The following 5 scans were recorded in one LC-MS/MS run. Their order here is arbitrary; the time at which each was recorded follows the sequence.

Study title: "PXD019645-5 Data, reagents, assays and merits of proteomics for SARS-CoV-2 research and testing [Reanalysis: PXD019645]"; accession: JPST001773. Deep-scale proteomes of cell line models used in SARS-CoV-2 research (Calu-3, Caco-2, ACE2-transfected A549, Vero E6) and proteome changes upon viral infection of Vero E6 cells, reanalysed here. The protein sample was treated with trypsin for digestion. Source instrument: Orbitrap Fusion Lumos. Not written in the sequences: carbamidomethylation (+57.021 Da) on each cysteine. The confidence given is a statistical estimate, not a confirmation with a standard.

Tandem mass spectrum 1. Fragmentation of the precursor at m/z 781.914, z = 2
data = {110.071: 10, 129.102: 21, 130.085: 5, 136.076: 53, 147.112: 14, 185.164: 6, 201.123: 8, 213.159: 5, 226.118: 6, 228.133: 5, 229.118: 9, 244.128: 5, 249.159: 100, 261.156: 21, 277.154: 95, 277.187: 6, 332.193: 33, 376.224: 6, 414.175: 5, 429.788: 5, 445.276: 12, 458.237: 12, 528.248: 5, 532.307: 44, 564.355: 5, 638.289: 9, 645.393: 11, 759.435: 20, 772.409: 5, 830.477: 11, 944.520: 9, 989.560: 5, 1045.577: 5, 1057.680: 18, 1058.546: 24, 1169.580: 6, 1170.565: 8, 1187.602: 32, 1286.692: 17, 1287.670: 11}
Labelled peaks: 147.112 (y1 +K); 261.156 (y2 +N); 332.193 (y3 +A); 445.276 (y4 +I); 532.307 (y5 +S); 645.393 (y6 +I); 759.435 (y7 +N); 830.477 (y8 +A); 944.520 (y9 +N); 1058.546 (y10 +N); 1187.602 (y11 +E); 277.154 (b2 +YL); 376.224 (b3 +V); 129.102 (y1-H2O); 130.085 (y1-NH3); 244.128 (y2-NH3); 1169.580 (y11-H2O); 1170.565 (y11-NH3); 249.159 (a2); 185.164 (internal LV-CO); 201.123 (internal IS); 213.159 (internal LV); 228.133 (internal NI); 229.118 (internal VE); 414.175 (internal NNAN); 136.076 (imm. Y)
Likeliest peptide: YLVENNANISIANK (0.99)
Retention time: 9.2 min

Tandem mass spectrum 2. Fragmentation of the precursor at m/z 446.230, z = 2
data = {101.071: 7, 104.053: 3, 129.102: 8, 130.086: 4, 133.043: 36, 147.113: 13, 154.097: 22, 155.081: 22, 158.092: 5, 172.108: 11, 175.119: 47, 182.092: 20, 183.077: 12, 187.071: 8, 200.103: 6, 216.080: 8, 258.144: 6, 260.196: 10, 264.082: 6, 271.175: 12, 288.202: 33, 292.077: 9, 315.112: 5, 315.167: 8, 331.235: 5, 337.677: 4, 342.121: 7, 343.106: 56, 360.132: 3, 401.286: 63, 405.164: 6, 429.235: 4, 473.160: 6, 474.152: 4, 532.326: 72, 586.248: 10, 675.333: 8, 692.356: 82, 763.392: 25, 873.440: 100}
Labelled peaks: 175.119 (y1 +R); 288.202 (y2 +I); 401.286 (y3 +L); 532.326 (y4 +M); 692.356 (y5 +C); 763.392 (y6 +A); 200.103 (b2 +QA); 360.132 (b3 +C); 158.092 (y1-NH3); 271.175 (y2-NH3); 675.333 (y5-NH3); 182.092 (b2-H2O); 183.077 (b2-NH3); 342.121 (b3-H2O); 343.106 (b3-NH3); 473.160 (b4-H2O); 474.152 (b4-NH3); 586.248 (b5-H2O); 101.071 (a1); 172.108 (a2); 264.082 (internal CM-CO); 292.077 (internal CM); 405.164 (internal CML); 104.053 (imm. M); 133.043 (imm. C(cam))
Likeliest peptide: QACMLIR (0.99)
Retention time: 6.7 min

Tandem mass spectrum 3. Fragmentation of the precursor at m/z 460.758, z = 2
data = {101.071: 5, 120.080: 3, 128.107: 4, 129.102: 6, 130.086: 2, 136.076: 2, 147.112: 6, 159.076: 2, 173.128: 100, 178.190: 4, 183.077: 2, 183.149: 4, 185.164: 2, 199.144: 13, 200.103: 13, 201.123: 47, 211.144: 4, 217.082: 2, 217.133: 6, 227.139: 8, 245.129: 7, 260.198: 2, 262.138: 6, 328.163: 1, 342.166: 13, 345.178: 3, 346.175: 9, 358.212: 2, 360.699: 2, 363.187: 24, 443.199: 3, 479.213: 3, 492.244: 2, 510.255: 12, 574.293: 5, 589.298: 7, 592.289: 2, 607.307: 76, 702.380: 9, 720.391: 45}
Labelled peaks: 147.112 (y1 +K); 262.138 (y2 +D); 363.187 (y3 +T); 510.255 (y4 +F); 607.307 (y5 +P); 720.391 (y6 +L); 360.699 (y6^2); 201.123 (b2 +TV); 129.102 (y1-H2O); 130.086 (y1-NH3); 345.178 (y3-H2O); 492.244 (y4-H2O); 589.298 (y5-H2O); 702.380 (y6-H2O); 173.128 (a2); 183.149 (internal LP-CO); 211.144 (internal LP); 217.082 (internal TD); 217.133 (internal PF-CO); 245.129 (internal PF); 328.163 (internal PFT-H2O); 346.175 (internal PFT); 358.212 (internal LPF); 120.080 (imm. F)
Likeliest peptide: TVLPFTDK (0.99)
Retention time: 9.5 min

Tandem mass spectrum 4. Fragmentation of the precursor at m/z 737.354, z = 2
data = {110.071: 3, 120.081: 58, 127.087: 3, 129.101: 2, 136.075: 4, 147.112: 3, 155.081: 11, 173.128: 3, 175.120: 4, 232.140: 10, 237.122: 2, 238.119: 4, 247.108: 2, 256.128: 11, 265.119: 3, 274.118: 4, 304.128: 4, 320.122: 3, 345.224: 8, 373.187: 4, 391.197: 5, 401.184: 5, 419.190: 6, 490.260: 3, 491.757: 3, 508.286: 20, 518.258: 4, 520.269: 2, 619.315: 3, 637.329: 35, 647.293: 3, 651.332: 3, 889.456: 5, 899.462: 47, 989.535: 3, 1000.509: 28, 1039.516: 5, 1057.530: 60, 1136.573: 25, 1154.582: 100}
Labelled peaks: 175.120 (y1 +R); 232.140 (y2 +G); 345.224 (y3 +I); 508.286 (y4 +Y); 637.329 (y5 +E); 899.462 (y7 +YV); 1000.509 (y8 +T); 1057.530 (y9 +G); 1154.582 (y10 +P); 651.332 (y11^2 +F); 320.122 (b3 +GDF); 619.315 (y5-H2O); 491.757 (y8-H2O^2); 1039.516 (y9-H2O); 1136.573 (y10-H2O); 127.087 (internal PG-CO); 155.081 (internal PG); 237.122 (internal TY-CO); 238.119 (internal PGT-H2O); 247.108 (internal TY-H2O); 256.128 (internal PGT); 265.119 (internal TY); 419.190 (internal PGTY); 518.258 (internal PGTYV); 120.081 (imm. F); 136.075 (imm. Y)
Likeliest peptide: GDFPGTYVEYIGR (0.99)
Retention time: 12.4 min

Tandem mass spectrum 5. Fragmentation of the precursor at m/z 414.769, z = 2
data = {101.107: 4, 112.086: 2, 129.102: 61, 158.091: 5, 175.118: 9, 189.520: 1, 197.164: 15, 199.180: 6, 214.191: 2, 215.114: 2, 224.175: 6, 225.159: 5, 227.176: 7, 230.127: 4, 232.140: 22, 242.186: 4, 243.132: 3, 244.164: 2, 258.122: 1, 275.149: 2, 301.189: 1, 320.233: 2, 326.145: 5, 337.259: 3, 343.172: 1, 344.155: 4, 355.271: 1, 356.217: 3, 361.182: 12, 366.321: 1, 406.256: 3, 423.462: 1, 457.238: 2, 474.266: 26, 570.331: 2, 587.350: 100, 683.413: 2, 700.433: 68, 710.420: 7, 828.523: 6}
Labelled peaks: 175.118 (y1 +R); 232.140 (y2 +G); 361.182 (y3 +E); 474.266 (y4 +I); 587.350 (y5 +L); 700.433 (y6 +L); 242.186 (b2 +KL); 355.271 (b3 +L); 158.091 (y1-NH3); 215.114 (y2-NH3); 343.172 (y3-H2O); 344.155 (y3-NH3); 457.238 (y4-NH3); 683.413 (y6-NH3); 224.175 (b2-H2O); 225.159 (b2-NH3); 337.259 (b3-H2O); 101.107 (a1); 214.191 (a2); 406.256 (precursor-NH3^2); 828.523 (precursor); 199.180 (internal LL-CO); 227.176 (internal LL); 243.132 (internal IE); 356.217 (internal LIE); 112.086 (imm. R-NH3)
Likeliest peptide: KLLIEGR (0.90) or KILLEGR (0.10)
Retention time: 4.9 min